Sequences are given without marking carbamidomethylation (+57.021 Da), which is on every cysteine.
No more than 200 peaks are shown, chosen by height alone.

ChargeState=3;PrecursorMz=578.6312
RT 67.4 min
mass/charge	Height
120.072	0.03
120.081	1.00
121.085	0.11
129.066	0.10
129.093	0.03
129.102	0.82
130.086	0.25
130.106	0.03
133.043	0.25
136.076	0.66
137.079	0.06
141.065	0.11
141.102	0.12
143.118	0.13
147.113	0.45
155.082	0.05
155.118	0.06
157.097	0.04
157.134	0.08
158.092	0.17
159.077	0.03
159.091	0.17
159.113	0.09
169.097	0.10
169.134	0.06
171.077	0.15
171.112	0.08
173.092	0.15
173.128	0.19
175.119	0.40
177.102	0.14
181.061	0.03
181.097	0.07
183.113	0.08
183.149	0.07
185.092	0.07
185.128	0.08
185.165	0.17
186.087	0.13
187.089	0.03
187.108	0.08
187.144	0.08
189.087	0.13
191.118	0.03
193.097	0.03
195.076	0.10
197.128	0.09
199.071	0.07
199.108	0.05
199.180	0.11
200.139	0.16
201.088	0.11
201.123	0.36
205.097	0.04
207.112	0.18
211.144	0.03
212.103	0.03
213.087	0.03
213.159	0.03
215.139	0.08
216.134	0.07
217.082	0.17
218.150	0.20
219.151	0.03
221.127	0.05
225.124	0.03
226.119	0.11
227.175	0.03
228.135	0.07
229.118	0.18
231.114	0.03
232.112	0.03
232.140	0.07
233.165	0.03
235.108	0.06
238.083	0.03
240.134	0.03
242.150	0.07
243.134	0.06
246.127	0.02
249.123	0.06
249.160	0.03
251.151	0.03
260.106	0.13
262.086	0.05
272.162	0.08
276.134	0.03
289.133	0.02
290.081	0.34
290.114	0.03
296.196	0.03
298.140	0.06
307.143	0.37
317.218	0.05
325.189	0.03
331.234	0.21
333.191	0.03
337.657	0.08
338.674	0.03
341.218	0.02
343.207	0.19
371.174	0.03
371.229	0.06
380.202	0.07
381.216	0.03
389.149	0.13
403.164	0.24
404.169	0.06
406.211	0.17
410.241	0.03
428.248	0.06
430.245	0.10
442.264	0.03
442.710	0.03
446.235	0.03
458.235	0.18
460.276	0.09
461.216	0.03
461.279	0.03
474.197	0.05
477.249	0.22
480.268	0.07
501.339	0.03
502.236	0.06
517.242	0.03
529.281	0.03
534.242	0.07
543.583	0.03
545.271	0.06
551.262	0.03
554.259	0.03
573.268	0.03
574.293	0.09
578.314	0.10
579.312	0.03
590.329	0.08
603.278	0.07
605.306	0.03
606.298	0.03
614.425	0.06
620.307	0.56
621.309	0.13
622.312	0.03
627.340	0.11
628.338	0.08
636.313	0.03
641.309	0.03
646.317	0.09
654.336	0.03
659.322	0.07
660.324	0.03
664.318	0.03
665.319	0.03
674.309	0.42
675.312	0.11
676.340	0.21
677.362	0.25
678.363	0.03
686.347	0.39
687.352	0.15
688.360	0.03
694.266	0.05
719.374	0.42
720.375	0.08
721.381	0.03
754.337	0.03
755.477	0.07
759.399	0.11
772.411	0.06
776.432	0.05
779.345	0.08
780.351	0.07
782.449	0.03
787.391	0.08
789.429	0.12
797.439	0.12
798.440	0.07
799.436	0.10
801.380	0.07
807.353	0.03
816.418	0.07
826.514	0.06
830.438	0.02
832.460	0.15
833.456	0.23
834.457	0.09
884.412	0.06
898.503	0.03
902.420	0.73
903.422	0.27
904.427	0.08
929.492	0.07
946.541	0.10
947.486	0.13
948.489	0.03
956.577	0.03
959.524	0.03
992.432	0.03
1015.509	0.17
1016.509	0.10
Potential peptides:
#1 TDTRAEIDLVCELAK	0.99
Calculated monoisotopic mass: 1732.8666 Da; Bond coverage: 11 of 14; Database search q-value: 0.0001; From protein: Monofunctional C1-tetrahydrofolate synthase, mitochondrial (MTHFD1L, Q6UB35); Organism: Homo sapiens; Order not shown by the fragments: T1-D2, T3-A5
Ion assignments:
y1 147.113
y2 218.150
y3 331.234
y4 460.276
y5 620.307
y6 719.374
y7 832.460
y8 947.486
y13++ 759.399
b2 217.082
b5 545.271
b6 674.309
b6++ 337.657
b7 787.391
b8 902.420
b9 1015.509
y1-H2O 129.102
y1-NH3 130.086
y2-H2O 200.139
y2-NH3 201.123
y4-H2O 442.264
y5-NH3 603.278
b2-H2O 199.071
b8-H2O 884.412
b8-H2O++ 442.710
a2 189.087
a6 646.317
int. VCE 389.149
int. CEL 403.164
int. TRAE 458.235
int. CELA 474.197
int. LVCE 502.236
immonium C(cam) 133.043
y1-H2O isotope 130.106
y2 isotope 219.151
int. CEL isotope 404.169
y4 isotope 461.279
y5 isotope 621.309
y5 2nd isotope 622.312
b6 isotope 675.312
y6 isotope 720.375
y6 2nd isotope 721.381
b8 isotope 903.422
b8 2nd isotope 904.427
y8 isotope 948.489
b9 isotope 1016.509
Likely interfering peptide: SKFGANAILGVSLAVCK, charge 3, m/z 578.99; its peaks: b2 216.134, y2 307.143, y3 406.211, y4 477.249, y5 590.329, b6 605.306, b7 676.340, y6 677.362, y7 776.432, b8 789.429, y8 833.456, y9 946.541, b10 959.524

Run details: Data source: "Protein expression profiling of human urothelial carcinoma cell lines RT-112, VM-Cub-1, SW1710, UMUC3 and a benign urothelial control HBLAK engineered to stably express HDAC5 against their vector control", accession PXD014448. The sample comes from Homo sapiens. Experimental condition: strain: VM-CUB-1; material: cultured cells; genotype: empty vector control; health: urothelial carcinoma; medium: DMEM GlutaMAX with 10% fetal calf serum. Proteins were cut into peptides with trypsin. These are HCD spectra acquired on Q Exactive.